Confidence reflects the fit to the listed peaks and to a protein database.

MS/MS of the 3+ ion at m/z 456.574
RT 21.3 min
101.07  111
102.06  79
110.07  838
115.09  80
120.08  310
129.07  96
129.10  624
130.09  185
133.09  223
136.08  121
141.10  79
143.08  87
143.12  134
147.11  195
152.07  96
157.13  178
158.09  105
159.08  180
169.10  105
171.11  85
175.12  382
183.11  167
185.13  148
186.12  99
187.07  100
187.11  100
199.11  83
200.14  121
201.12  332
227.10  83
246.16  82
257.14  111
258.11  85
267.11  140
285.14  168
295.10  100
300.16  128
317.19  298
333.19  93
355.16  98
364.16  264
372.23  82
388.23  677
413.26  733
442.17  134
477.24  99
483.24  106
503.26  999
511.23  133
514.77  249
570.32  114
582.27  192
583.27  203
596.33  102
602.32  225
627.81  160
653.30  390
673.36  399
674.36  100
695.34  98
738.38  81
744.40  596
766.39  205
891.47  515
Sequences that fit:
1) IPEHFAAVDAAAR: near certain
Modifications: none
Monoisotopic mass: 1366.6993 Da
Bond coverage: 11 of 12
From protein: Meso-diaminopimelate D-dehydrogenase (HMP0721_2253, E6MJR8)
Protein positions: 99-111
Species: Pseudoramibacter alactolyticus
Measured neutral mass: 1366.700 Da
Assignments:
imm(E)	102.06
imm(H)	110.07
internal AA-CO	115.09
imm(F)	120.08
internal AA	143.08
internal AV-CO	143.12
y(1)-NH3	158.09
internal DA-CO	159.08
internal AV	171.11
y(1)	175.12
internal DA	187.07
internal PE-CO	199.11
internal PE	227.10
y(2)	246.16
internal HF-CO	257.14
internal DAA	258.11
internal EH	267.11
internal HF	285.14
y(3)	317.19
internal PEH	364.16
y(4)	388.23
b(4)	477.24
y(5)	503.26
internal PEHF	511.23
y(10)^2	514.77
internal PEHFA	582.27
y(6)	602.32
y(12)^2	627.81
internal PEHFAA	653.30
y(7)	673.36
b(6)	695.34
y(8)	744.40
b(7)	766.39
y(9)	891.47

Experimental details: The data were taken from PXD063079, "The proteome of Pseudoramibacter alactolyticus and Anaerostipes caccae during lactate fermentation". Species listed for the study: Anaerostipes caccae and Pseudoramibacter alactolyticus. Sample conditions: material: cells; time: mid-exponential phase. Cleaved with trypsin. Run on Q Exactive, fragmented with HCD.